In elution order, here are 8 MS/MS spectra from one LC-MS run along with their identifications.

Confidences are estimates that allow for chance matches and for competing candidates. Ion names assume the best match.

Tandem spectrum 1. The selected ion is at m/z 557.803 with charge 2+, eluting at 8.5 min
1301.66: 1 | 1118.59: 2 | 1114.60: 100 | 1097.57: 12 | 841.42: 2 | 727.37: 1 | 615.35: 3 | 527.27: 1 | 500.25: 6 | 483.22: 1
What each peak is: y5 at 615.35 | b4 at 500.25 | b6 +QV at 727.37 | b7 +N at 841.42 | b4-NH3 at 483.22 | p at 1114.60
Plausible peptides: {"RVEDQVNVR": 0.90}
Calculated monoisotopic mass: 1113.5891 Da
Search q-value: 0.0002
Neutral mass: 1113.591 Da
Residues whose order the peaks leave open: R1-D4, Q5-V6, V8-R9

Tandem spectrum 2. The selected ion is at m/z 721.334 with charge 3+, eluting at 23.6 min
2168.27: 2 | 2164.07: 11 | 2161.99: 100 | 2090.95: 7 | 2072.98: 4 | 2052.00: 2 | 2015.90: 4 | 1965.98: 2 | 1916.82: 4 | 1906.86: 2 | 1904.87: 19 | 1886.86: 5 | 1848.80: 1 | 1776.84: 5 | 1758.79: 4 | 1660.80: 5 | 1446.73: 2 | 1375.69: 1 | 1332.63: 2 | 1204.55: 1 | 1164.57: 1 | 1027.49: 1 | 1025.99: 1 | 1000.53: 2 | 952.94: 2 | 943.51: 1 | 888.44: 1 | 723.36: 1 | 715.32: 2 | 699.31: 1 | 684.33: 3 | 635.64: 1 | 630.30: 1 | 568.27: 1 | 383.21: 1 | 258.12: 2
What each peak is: y6²⁺ at 383.21 | y13 at 1660.80 | y15 +ED at 1904.87 | y15²⁺ at 952.94 | y16 +W at 2090.95 | b2 +AW at 258.12 | b15 at 1916.82 | b16 +V at 2015.90 | y14-NH3 at 1758.79 | y15-H2O at 1886.86 | p-H2O³⁺ at 715.32 | p at 2161.99
Plausible peptides: {"AWEDTLDKYC(cam)DREYAVK": 0.90}
Calculated monoisotopic mass: 2160.9786 Da
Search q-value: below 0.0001
Neutral mass: 2160.980 Da
Residues whose order the peaks leave open: E3-D4, T5-D11, R12-A15

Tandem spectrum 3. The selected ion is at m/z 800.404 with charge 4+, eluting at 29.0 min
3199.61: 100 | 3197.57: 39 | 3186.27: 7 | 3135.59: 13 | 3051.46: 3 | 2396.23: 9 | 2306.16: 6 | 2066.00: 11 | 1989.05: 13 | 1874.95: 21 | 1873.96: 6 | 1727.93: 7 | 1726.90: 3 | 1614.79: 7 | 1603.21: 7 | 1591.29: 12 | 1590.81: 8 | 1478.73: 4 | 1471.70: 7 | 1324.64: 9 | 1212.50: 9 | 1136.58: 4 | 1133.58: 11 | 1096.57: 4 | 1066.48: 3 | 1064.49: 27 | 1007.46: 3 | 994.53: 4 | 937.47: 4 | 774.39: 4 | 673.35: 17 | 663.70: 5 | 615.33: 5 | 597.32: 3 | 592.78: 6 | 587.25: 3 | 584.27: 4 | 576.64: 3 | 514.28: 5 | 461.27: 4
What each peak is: y4 at 461.27 | y6 +PD at 673.35 | y7 +T at 774.39 | y8 +Y at 937.47 | y10 +PV at 1133.58 | y14 at 1614.79 | y15 +I at 1727.93 | y15³⁺ at 576.64 | y16 +F at 1874.95 | y17²⁺ +L at 994.53 | y19²⁺ +GF at 1096.57 | y20 +N at 2306.16 | b4 at 514.28 | b5 +T at 615.33 | b8 +YDN at 1007.46 | b9 +G at 1064.49 | b11 +FL at 1324.64 | b12 +F at 1471.70 | b17 at 2066.00 | b5-H2O at 597.32
Plausible peptides: {"RM(ox)PITYDNGFLFIHTDKPVYTPDQSVK": 0.99}
Calculated monoisotopic mass: 3197.5856 Da
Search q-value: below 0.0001
Neutral mass: 3197.587 Da
Residues whose order the peaks leave open: R1-I4, Y6-D7, H14-K17, P18-V19, P22-D23, Q24-K27

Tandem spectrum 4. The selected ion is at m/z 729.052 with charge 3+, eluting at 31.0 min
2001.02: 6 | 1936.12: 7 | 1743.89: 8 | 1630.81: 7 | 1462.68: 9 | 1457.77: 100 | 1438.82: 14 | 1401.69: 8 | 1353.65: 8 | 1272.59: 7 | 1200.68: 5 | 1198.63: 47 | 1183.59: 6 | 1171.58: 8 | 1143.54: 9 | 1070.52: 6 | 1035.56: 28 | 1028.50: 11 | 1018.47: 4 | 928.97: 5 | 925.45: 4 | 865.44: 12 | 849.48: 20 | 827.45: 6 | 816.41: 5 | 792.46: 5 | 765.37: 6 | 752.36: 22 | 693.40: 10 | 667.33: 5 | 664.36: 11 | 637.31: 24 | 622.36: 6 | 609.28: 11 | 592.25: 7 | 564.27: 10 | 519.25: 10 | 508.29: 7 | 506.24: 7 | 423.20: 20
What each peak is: y5 at 664.36 | y10²⁺ at 609.28 | y12 +AL at 1401.69 | y13²⁺ +Q at 765.37 | y14 +T at 1630.81 | y15 +L at 1743.89 | y16²⁺ +L at 928.97 | y18 +GS at 2001.02 | y9-H2O at 1070.52
Plausible peptides: {"LAGSLLTQALESHAEGFRER": 0.90}
Calculated monoisotopic mass: 2184.1287 Da
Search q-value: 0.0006
Neutral mass: 2184.134 Da
Residues whose order the peaks leave open: L1-A2, G3-S4, A9-L10, E11-E15, G16-R20
Apparently also in the isolation window: MKYWGVASFLQK/2 at m/z 729.38, with b3 at 423.20 | y5 at 622.36 | y6 at 693.40 | y8 at 849.48 | y9 at 1035.56 | y10 at 1198.63

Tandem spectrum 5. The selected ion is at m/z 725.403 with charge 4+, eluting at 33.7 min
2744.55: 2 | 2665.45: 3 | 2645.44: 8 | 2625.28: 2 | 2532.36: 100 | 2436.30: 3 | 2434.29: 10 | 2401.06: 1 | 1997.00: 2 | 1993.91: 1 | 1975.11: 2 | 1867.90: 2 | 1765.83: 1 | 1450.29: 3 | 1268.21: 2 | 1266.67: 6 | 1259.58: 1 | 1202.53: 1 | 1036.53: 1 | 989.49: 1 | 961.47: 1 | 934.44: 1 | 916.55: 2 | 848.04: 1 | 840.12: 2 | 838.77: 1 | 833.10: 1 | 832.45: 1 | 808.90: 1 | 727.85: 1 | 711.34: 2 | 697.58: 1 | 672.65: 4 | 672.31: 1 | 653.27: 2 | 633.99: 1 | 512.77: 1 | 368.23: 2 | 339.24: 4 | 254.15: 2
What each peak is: y8 at 916.55 | y14²⁺ at 832.45 | y17 +VVL at 1975.11 | y22 at 2532.36 | y22²⁺ at 1266.67 | y23 +L at 2645.44 | b3 +GPV at 254.15 | b24 at 2665.45
Plausible peptides: {"GPVLPPESFVVLHRPNQDQILTNLSK": 0.90}
Calculated monoisotopic mass: 2897.5763 Da
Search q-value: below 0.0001
Neutral mass: 2897.583 Da
Residues whose order the peaks leave open: G1-V3, P5-F9, V10-L12, H13-D18, Q19-L24, S25-K26

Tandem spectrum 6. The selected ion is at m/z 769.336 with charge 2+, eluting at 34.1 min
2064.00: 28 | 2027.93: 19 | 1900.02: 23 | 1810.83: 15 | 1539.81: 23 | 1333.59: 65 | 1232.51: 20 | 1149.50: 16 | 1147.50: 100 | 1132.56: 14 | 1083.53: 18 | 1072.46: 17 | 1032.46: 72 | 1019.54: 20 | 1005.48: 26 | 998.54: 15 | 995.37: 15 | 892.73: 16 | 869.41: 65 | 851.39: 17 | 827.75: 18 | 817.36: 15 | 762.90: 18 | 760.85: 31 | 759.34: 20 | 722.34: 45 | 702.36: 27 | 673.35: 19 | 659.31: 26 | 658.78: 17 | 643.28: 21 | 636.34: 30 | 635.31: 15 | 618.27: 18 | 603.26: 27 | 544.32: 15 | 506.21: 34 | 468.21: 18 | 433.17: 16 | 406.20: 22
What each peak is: y4 at 406.20 | y6 +QT at 635.31 | y7 +S at 722.34 | y8 +F at 869.41 | y9 +Y at 1032.46 | y10 +D at 1147.50 | y11 +W at 1333.59 | b4 at 506.21 | y6-NH3 at 618.27 | y8-H2O at 851.39 | y11-NH3²⁺ at 658.78
Plausible peptides: {"GFWDYFSQTSGDK": 0.99}
Calculated monoisotopic mass: 1536.6521 Da
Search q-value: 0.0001
Neutral mass: 1536.657 Da
Residues whose order the peaks leave open: G1-F2, Q8-T9, S10-K13

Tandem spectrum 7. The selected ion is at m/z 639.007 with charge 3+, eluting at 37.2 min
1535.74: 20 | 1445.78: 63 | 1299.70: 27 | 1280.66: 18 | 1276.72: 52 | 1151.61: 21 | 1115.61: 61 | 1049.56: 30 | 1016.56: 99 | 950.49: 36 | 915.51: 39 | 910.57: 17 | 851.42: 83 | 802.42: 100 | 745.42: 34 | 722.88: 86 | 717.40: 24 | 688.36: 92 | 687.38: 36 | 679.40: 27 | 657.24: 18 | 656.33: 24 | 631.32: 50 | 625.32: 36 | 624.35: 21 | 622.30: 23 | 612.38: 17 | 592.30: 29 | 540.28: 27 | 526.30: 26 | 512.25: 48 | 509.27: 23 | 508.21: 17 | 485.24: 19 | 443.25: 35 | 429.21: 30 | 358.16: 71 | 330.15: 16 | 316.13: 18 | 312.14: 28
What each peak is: y7 at 802.42 | y8 +L at 915.51 | y9 +T at 1016.56 | y10 +V at 1115.61 | y13²⁺ +PTM at 722.88 | b3 +IED at 358.16 | int PTMV at 429.21
Plausible peptides: {"IEDLPTMVTLGNSFLHK": 0.90}
Calculated monoisotopic mass: 1913.9921 Da
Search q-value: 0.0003
Neutral mass: 1913.999 Da
Residues whose order the peaks leave open: I1-D3, P5-M7, G11-K17

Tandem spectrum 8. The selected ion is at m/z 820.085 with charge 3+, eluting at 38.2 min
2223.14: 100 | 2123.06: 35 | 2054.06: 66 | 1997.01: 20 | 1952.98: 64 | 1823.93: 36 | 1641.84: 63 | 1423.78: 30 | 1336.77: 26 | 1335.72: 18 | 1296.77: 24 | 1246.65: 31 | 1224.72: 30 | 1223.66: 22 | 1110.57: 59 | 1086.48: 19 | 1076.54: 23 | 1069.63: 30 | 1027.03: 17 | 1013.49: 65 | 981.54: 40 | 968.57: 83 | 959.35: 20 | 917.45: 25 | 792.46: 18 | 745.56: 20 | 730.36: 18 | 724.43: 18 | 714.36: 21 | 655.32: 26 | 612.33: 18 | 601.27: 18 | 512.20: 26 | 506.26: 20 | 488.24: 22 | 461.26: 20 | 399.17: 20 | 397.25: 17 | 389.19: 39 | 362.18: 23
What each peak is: y3 +IHK at 397.25 | y6 +VEV at 724.43 | y9 +GEA at 981.54 | y10 +E at 1110.57 | y11 +L at 1223.66 | y11²⁺ at 612.33 | y12 +L at 1336.77 | y13 +S at 1423.78 | y17 at 1823.93 | y18 +E at 1952.98 | y20 +AV at 2123.06 | b5 at 506.26 | b4-H2O at 389.19 | b5-H2O at 488.24
Plausible peptides: {"AYTAVEGDEVSLLEGEAVEVIHK": 0.90}
Calculated monoisotopic mass: 2457.2275 Da
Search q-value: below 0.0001
Neutral mass: 2457.233 Da
Residues whose order the peaks leave open: A1-T3, A4-V5, G7-V10, G15-A17, V18-V20, I21-K23

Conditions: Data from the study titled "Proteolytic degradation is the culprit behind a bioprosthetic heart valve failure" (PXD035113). The analysed material came from Homo sapiens. The study asks which factors drive structural valve deterioration of bioprosthetic heart valves fixed with ethylene glycol diglycidyl ether (EGDE) instead of glutaraldehyde. Proteomes of EGDE-treated bioprosthetic valves explanted because of structural valve deterioration were compared with native aortic valves excised for calcific aortic valve disease. The digestion used trypsin. Instrument used: maXis.